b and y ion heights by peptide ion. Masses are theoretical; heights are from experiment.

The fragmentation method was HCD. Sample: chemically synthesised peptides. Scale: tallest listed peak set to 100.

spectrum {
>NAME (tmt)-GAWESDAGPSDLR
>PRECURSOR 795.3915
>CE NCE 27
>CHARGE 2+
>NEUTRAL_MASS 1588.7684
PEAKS
175.119, 8% = y1
287.192, 4% = b1
288.203, 100% = y2
358.229, 7% = b2
544.308, 4% = b3
587.315, 1% = y5
644.336, 3% = y6
673.351, 8% = b4
715.373, 35% = y7
760.383, 3% = b5
875.410, 31% = b6
917.432, 4% = y9
946.447, 5% = b7
1003.468, 4% = b8
1046.475, 1% = y10
1232.554, 2% = y11
1302.580, 19% = b11
1303.591, 19% = y12
}

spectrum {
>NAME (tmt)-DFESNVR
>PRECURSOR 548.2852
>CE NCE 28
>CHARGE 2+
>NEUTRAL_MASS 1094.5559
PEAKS
175.119, 100% = y1
274.187, 11% = y2
345.197, 59% = b1
388.230, 3% = y3
475.262, 64% = y4
492.266, 16% = b2
604.305, 7% = y5
621.308, 68% = b3
708.340, 19% = b4
751.373, 40% = y6
822.383, 54% = b5
921.452, 29% = b6
}

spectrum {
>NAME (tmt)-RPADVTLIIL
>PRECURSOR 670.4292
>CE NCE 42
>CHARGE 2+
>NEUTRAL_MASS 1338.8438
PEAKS
132.102, 4% = y1
245.186, 16% = y2
384.732, 15% = b5 2+
386.271, 19% = b1
435.256, 100% = b6 2+
491.798, 94% = b7 2+
548.340, 14% = b8 2+
554.361, 2% = b3
669.388, 38% = b4
768.457, 8% = b5
869.504, 40% = b6
954.587, 57% = y9
982.588, 46% = b7
1095.672, 11% = b8
}

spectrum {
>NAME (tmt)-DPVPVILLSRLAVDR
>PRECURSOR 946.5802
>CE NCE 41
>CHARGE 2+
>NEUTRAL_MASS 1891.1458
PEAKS
175.119, 41% = y1
290.146, 2% = y2
345.197, 100% = b1
389.214, 1% = y3
442.250, 27% = b2
460.251, 3% = y4
541.318, 25% = b3
573.336, 5% = y5
638.371, 2% = b4
676.425, 13% = y12 2+
725.959, 1% = y13 2+
737.440, 8% = b5
752.477, 1% = b12 2+
774.485, 16% = y14 2+
850.524, 7% = b6
859.524, 6% = b14 2+
963.608, 3% = b7
1076.692, 1% = b8
}

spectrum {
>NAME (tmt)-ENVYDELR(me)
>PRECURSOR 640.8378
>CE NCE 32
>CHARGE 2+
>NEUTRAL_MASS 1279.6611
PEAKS
189.135, 53% = y1
302.219, 100% = y2
359.213, 23% = b1
431.261, 59% = y3
473.256, 16% = b2
546.288, 3% = y4
572.324, 27% = b3
709.352, 7% = y5
735.387, 11% = b4
808.420, 3% = y6
850.414, 67% = b5
922.463, 14% = y7
979.457, 61% = b6
1092.541, 14% = b7
}

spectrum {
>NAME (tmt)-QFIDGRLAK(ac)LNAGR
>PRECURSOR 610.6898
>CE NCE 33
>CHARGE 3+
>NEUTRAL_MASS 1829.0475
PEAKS
175.119, 4% = y1
358.229, 4% = b1
417.220, 2% = y4
473.769, 5% = b6 2+
505.297, 3% = b2
530.305, 4% = y5
549.331, 100% = y10 2+
565.830, 1% = b8 2+
606.844, 1% = y11 2+
618.381, 3% = b3
650.882, 3% = b9 2+
700.410, 3% = y6
707.424, 2% = b10 2+
733.408, 27% = b4
736.920, 3% = y13 2+
764.446, 3% = b11 2+
771.447, 3% = y7
799.964, 1% = b12 2+
828.475, 3% = b13 2+
884.531, 2% = y8
}

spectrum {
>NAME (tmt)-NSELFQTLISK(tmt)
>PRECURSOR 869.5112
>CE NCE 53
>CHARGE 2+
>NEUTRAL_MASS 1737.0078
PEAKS
344.213, 60% = b1
376.276, 12% = y1
431.245, 51% = b2
463.308, 18% = y2
560.288, 100% = b3
576.392, 5% = y3
673.372, 30% = b4
689.476, 1% = y4
820.440, 10% = b5
948.499, 5% = b6
}

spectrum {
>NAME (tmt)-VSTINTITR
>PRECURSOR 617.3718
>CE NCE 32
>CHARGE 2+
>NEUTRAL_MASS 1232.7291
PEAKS
175.119, 54% = y1
276.167, 9% = y2
329.239, 29% = b1
389.251, 4% = y3
416.271, 9% = b2
490.298, 7% = y4
517.318, 13% = b3
604.341, 11% = y5
630.402, 27% = b4
717.425, 7% = y6
744.445, 31% = b5
818.473, 16% = y7
845.493, 61% = b6
905.505, 100% = y8
958.577, 34% = b7
1059.625, 32% = b8
}

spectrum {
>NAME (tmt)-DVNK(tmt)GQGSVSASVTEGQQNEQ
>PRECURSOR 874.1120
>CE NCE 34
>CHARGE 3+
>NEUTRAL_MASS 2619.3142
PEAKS
147.076, 23% = y1
276.119, 4% = y2
345.197, 26% = b1
390.162, 5% = y3
444.266, 8% = b2
458.287, 8% = b4 2+
486.798, 5% = b5 2+
518.221, 4% = y4
550.827, 12% = b6 2+
558.308, 4% = b3
579.338, 9% = b7 2+
622.854, 35% = b8 2+
672.388, 36% = b9 2+
715.904, 47% = b10 2+
751.422, 47% = b11 2+
794.938, 100% = b12 2+
844.473, 24% = b13 2+
894.996, 22% = b14 2+
959.518, 20% = b15 2+
988.028, 12% = b16 2+
1052.058, 12% = b17 2+
1116.087, 5% = b18 2+
}

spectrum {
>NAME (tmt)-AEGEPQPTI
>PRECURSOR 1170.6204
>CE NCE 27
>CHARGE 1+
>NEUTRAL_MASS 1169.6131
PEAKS
301.207, 4% = b1
330.202, 18% = y3
430.250, 15% = b2
487.271, 5% = b3
555.314, 18% = y5
616.314, 100% = b4
713.367, 7% = b5
841.425, 74% = b6
870.420, 3% = y8
938.478, 2% = b7
1039.526, 11% = b8
}

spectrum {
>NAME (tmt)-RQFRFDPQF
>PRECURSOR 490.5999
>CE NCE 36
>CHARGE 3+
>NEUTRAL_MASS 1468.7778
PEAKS
166.086, 15% = y1
193.639, 4% = b1 2+
257.669, 1% = b2 2+
294.145, 3% = y2
331.203, 1% = b3 2+
386.271, 4% = b1
391.198, 9% = y3
409.253, 9% = b4 2+
482.788, 11% = b5 2+
540.301, 100% = b6 2+
588.827, 11% = b7 2+
652.857, 5% = b8 2+
661.398, 1% = b3
}